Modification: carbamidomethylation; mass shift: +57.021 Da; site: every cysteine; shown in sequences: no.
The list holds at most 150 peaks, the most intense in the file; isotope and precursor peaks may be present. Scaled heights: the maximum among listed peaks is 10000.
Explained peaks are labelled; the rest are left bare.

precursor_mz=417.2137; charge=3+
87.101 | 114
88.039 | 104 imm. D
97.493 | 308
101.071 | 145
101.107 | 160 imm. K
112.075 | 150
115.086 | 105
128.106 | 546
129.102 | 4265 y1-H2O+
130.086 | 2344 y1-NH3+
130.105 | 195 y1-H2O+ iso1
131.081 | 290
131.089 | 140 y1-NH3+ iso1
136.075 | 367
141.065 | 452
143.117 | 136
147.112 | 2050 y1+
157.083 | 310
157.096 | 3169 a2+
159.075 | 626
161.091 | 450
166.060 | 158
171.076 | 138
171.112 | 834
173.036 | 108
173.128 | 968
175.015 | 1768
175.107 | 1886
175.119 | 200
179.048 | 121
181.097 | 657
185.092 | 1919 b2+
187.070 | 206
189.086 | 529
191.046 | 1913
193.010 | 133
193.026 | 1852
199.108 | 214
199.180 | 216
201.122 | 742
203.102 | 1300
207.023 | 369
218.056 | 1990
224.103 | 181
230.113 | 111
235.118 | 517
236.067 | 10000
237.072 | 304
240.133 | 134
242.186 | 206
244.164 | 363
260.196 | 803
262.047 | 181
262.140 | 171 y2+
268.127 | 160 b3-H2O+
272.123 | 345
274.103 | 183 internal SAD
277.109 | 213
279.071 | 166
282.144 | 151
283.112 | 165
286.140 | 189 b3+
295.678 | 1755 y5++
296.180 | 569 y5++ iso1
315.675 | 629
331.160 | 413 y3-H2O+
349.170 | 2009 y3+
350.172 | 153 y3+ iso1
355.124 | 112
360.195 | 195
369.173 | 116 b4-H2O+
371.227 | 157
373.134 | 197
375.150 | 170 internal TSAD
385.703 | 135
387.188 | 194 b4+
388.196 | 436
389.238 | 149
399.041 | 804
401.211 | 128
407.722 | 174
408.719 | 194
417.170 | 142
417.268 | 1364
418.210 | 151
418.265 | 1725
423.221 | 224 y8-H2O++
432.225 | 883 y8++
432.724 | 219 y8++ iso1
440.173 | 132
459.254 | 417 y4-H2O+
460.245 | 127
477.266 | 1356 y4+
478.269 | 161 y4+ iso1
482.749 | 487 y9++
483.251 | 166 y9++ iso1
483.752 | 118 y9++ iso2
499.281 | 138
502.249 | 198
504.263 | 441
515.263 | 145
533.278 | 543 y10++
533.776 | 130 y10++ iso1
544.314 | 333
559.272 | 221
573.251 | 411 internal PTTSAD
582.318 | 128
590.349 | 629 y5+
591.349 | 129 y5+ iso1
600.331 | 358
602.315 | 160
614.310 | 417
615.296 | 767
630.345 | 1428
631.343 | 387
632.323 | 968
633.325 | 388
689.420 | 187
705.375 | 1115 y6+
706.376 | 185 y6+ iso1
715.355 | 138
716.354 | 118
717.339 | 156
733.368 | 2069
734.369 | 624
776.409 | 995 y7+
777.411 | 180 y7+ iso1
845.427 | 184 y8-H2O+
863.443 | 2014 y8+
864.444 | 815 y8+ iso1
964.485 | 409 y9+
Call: SPTTSADLKSDK
ID confidence: 0.99
Alternative assignments: nothing close
Calculated monoisotopic mass: 1248.6198 Da
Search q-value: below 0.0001

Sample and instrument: The study's record names Macaca mulatta and Rattus norvegicus. Sample details: material: dorsolateral prefrontal cortex; time: 7 years of age; age group: young; extract: heat-stable fraction, total lysate (unenriched). Proteins were digested with trypsin. The instrument used was Q Exactive.